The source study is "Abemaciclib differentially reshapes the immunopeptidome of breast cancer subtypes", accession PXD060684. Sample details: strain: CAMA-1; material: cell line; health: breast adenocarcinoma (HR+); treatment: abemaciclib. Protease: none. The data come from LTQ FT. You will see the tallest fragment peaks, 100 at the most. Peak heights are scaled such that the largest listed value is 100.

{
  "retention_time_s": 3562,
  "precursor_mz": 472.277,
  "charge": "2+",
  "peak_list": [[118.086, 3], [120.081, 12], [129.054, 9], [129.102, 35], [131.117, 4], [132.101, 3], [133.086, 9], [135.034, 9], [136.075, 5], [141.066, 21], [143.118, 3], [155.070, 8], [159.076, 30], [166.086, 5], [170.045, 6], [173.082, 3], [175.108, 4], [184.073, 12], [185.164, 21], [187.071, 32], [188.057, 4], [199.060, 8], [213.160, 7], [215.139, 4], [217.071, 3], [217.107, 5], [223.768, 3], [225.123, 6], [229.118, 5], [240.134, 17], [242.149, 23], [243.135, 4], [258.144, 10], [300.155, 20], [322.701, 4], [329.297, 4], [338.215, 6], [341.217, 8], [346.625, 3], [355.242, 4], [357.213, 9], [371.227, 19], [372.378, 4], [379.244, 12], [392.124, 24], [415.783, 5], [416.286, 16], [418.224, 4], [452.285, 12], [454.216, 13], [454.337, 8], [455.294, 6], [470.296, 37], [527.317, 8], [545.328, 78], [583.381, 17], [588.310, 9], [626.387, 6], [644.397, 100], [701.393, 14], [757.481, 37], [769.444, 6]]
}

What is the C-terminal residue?
Valine, i.e. V.

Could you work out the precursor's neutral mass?
942.539 Da, i.e. (m/z − 1.00728) × 2.

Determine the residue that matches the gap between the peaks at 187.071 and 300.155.
gap=113.084; residue=leucine or isoleucine (L/I); residue mass=113.084

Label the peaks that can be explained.
y6: 644.40
y5: 545.33
y7: 757.48
int(IVEK): 470.30
b2: 187.07
a2: 159.08
int(IV-CO): 185.16
b3: 300.16
int(EKI): 371.23
int(EK-H2O): 240.13
y4: 416.29
y7^2: 379.24
int(EK): 258.14
int(VEK): 357.21
y5-H2O: 527.32
int(IV): 213.16
b7: 769.44
int(EI-H2O): 225.12
y6-H2O: 626.39
int(VE): 229.12
int(EI): 243.14
y6^2: 322.70
int(EI-CO): 215.14
y2: 175.11
y1: 118.09

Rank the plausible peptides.
GEIVEKIGV - 99%

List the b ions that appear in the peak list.
b2, b3 and b7.